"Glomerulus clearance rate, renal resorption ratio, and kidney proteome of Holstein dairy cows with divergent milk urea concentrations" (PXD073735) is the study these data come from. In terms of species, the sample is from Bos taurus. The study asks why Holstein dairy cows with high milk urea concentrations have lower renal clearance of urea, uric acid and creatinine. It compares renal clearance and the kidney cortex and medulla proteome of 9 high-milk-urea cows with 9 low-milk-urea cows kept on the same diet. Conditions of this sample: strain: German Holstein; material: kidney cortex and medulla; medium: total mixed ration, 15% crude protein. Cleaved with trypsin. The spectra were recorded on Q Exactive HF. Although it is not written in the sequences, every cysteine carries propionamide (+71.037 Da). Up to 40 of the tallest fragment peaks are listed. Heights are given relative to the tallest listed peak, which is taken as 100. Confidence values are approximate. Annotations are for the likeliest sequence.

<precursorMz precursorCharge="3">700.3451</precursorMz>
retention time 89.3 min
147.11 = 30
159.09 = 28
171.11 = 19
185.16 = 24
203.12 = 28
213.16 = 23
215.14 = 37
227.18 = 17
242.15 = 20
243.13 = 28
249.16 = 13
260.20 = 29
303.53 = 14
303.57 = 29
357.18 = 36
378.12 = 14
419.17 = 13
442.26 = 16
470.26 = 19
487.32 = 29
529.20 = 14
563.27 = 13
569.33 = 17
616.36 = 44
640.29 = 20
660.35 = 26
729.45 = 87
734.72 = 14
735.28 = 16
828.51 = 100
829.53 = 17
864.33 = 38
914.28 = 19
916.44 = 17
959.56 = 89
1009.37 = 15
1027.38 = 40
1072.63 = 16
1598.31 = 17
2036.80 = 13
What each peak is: 828.51 is y7; 959.56 is y8; 729.45 is y6; 616.36 is y5; 1027.38 is b8; 864.33 is b7; 215.14 is a2; 357.18 is int IEN; 147.11 is y1; 260.20 is y2; 487.32 is y4; 243.13 is b2; 185.16 is int VI-CO; 213.16 is int VI; 470.26 is int IENI; 227.18 is int II; 735.28 is b6; 1072.63 is y9; 1009.37 is b8-H2O
Peptide: LEDDFDEYIMVIENIIK - 0.99
Mods: none
Theoretical neutral mass: 2098.0180 Da
Mass error: -2.2 ppm
Share of listed intensity explained: 65%
Cleavages seen: 11 of 16
Source protein: Complement C3 (C3, Q2UVX4)
Location: 1552-1568
Order not fixed by the main ion series: L1-E2, D3-D6, N14-I15